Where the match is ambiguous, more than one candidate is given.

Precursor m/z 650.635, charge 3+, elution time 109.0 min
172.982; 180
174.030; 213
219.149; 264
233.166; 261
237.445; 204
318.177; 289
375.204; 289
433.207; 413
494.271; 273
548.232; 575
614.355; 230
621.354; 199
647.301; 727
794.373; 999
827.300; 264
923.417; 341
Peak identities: 318.18 -> y3 +NGK | 433.21 -> y4 +D | 548.23 -> y5 +D | 647.30 -> y6 +V | 794.37 -> y7 +F | 923.42 -> y8 +E | 375.20 -> b3 +FLN | 233.17 -> a2
Match: FLNFVENYEFVDDNGK
Chance of being right: 0.90
Also possible: -
Chemical formula: C90H124N20O29
Intensity explained: 68%
Bond coverage: 7 of 15
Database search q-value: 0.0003
Protein's organism: Ramazzottius varieornatus
Residues whose order the peaks leave open: F1-N3, F4-Y8, N14-K16

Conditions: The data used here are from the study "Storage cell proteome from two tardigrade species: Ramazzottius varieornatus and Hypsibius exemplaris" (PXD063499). Organisms in this study: Ramazzottius varieornatus and Hypsibius exemplaris. Sample details: material: storage cells; treatment: starved 48 h. The proteins underwent trypsin digestion. Tandem mass spectra were obtained on Orbitrap Exploris 480 by means of HCD fragmentation.